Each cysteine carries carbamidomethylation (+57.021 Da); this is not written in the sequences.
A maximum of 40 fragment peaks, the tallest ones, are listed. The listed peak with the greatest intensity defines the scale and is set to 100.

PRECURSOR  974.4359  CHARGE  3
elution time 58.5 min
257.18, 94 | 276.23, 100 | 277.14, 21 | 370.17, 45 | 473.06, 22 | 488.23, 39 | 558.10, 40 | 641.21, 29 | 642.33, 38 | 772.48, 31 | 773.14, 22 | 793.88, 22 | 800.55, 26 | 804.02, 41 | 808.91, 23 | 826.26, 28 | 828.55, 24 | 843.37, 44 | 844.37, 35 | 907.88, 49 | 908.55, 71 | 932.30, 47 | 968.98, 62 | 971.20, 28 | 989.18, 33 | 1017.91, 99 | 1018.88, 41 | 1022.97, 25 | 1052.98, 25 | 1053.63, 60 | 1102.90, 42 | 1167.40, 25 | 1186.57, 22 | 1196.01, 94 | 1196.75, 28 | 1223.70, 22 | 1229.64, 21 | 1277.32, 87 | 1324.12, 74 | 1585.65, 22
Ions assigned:
276.23  y_2
641.21  y_5
558.10  y_9²⁺
1229.64  y_10
1277.32  y_21²⁺
907.88  y_23³⁺
Peptide matches: {"EAPAGSPERDFYVWSDTDEKYSDTR": 0.60, "something else": 0.40}

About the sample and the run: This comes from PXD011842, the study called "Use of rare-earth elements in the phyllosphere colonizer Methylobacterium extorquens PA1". The sample was taken from Methylorubrum extorquens PA1. Sample conditions: strain: PA1; material: bacterial cells. Enzyme used for proteolysis: trypsin. MS/MS on Orbitrap Fusion, fragmentation by HCD. MS2 resolution: low (0.5 m/z tolerance).